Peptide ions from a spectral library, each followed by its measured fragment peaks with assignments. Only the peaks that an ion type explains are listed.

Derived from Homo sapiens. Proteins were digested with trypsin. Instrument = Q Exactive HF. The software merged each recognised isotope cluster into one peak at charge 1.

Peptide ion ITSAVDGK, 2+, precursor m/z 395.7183
147.113;33 (y1)
159.075;20 (SA internal)
187.107;20 (y2-NH3)
187.143;100 (a2)
204.134;97 (y2)
215.138;50 (b2)
242.112;22 (TSA-H2O internal)
260.124;29 (TSA internal)
319.162;82 (y3)
418.230;48 (y4)
489.266;30 (y5)
576.294;63 (y6)
677.343;92 (y7)
Estimated probability: 99%

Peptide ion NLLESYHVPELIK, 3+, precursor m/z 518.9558
147.113;46 (y1)
200.139;100 (a2)
228.135;10 (b2)
260.196;14 (y2)
330.165;6 (LES internal)
340.187;21 (PEL internal)
373.280;14 (y3)
388.159;10 (SYH internal)
487.229;10 (SYHV internal)
517.206;6 (ESYH internal)
543.304;8 (y9^2)
598.820;8 (y10-H2O^2)
599.378;76 (y5)
698.441;21 (y6)
835.503;39 (y7)
1036.518;20 (b9-NH3)
1214.635;14 (y10)
1327.725;22 (y11)
Estimated probability: 99%

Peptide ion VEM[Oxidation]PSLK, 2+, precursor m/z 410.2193
147.113;29 (y1)
201.123;73 (a2)
229.118;36 (b2)
260.196;14 (y2)
280.165;11 (PSL-H2O internal)
298.175;8 (PSL internal)
347.228;16 (y3)
378.217;11 (prec-CH4SO^2)
426.268;11 (y4-H2O)
444.280;100 (y4)
527.319;39 (y5-CH4SO)
573.304;6 (y5-H2O)
591.315;48 (y5)
656.360;53 (y6-CH4SO)
702.346;9 (y6-H2O)
720.361;44 (y6)
Estimated probability: 99%